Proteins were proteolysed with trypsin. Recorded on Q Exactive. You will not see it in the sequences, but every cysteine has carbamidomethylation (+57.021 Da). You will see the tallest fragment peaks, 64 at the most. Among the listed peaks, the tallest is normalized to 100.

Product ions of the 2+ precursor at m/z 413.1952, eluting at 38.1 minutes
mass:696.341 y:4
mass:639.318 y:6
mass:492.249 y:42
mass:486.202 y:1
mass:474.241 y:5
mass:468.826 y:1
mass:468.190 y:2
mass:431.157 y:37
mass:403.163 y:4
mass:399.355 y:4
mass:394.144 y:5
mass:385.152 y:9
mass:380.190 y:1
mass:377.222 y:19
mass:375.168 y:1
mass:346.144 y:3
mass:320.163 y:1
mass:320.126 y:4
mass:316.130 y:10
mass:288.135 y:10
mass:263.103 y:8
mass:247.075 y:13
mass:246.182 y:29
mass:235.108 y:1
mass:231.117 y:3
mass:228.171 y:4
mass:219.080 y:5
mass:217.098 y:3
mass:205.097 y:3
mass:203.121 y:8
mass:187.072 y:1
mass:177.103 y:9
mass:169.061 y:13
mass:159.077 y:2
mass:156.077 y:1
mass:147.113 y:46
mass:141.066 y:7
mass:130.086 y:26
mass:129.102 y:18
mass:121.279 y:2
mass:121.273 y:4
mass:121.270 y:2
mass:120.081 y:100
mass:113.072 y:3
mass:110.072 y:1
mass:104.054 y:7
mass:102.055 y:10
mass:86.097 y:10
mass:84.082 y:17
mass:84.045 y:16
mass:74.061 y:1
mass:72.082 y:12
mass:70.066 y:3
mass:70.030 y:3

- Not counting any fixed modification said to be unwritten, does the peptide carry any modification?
  Negative.

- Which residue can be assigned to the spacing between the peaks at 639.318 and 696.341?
  The observed gap, 57.023, agrees with the residue mass of glycine (G), 57.021.

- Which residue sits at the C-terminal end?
  Lysine, i.e. K.

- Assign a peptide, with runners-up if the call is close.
  EGFDMVK
Confidence in the match: almost certain
Runners-up: none found

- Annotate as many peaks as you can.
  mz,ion
72.082,V immonium
84.045,E-H2O immonium
84.082,K-NH3 immonium
102.055,a1
104.054,M immonium
120.081,F immonium
129.102,y1-H2O
130.086,y1-NH3
147.113,y1
159.077,a2
169.061,b2-H2O
177.103,int. GF-CO
187.072,b2
203.121,int. MV-CO
205.097,int. GF
219.080,int. DM-CO
228.171,y2-H2O
231.117,int. MV
235.108,int. FD-CO
246.182,y2
247.075,int. DM
263.103,int. FD
316.130,b3-H2O
320.126,int. GFD
320.163,y5^2
346.144,int. DMV
377.222,y3
394.144,int. FDM
431.157,b4-H2O
474.241,y4-H2O
492.249,y4
639.318,y5
696.341,y6

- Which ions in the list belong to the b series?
  b2.

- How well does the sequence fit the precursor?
  m/z (calc) = 413.1942; error = +2.4 ppm.